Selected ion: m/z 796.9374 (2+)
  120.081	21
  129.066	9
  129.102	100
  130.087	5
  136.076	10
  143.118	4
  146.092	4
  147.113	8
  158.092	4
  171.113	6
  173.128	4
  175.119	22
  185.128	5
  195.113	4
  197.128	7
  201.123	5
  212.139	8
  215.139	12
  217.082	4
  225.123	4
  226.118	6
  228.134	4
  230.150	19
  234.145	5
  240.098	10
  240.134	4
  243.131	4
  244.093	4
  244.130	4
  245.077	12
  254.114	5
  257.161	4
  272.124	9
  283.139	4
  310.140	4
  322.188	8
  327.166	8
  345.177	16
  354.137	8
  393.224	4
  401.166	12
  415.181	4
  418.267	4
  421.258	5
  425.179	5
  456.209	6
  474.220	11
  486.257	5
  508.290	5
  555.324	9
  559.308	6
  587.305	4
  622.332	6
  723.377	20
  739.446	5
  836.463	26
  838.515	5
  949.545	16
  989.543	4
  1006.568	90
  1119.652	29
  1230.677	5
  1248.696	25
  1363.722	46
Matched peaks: 1006.568 -> y9 | 1363.722 -> y12 | 1119.652 -> y10 | 836.463 -> y7 | 1248.696 -> y11 | 175.119 -> y1 | 120.081 -> imm. F | 723.377 -> y6 | 230.150 -> b2 | 949.545 -> y8 | 345.177 -> b3 | 245.077 -> internal-DE | 215.139 -> internal-LT | 474.220 -> b4 | 212.139 -> b2-18 | 327.166 -> b3-18 | 197.128 -> internal-LT-18 | 456.209 -> b4-18 | 559.308 -> a5 | 622.332 -> y5 | 171.113 -> internal-IG | 421.258 -> y3 | 486.257 -> internal-KDEI | 1230.677 -> y11-18 | 508.290 -> y4 | 143.118 -> internal-IG-28 | 217.082 -> internal-DE-28 | 415.181 -> internal-DEIG | 989.543 -> y9-17 | 587.305 -> b5 | 257.161 -> y2-17 | 158.092 -> y1-17 | 244.130 -> internal-KD
First choice: TKDEIGLLTNSFVR
Reliability: confident, 99%
Modifications: none
Protein match: Adenylate cyclase, putative (TDE_1986, Q73L79)
Position in protein: 346-359
Likely interfering peptide: QQNAQGGFSSTQDTVVALHALSK [z=3] - 147.113 -> y1 | 234.145 -> y2 | 418.267 -> y4 | 555.324 -> y5 | 739.446 -> y7 | 838.515 -> y8

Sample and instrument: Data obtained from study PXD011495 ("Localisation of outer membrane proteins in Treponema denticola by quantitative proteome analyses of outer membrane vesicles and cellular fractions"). The origin of the sample is Treponema denticola ATCC 35405. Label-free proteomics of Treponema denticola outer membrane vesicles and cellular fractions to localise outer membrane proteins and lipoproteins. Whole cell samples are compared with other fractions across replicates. Experimental condition: strain: ATCC 35405. Digest: trypsin. The mass spectrometer was Q Exactive.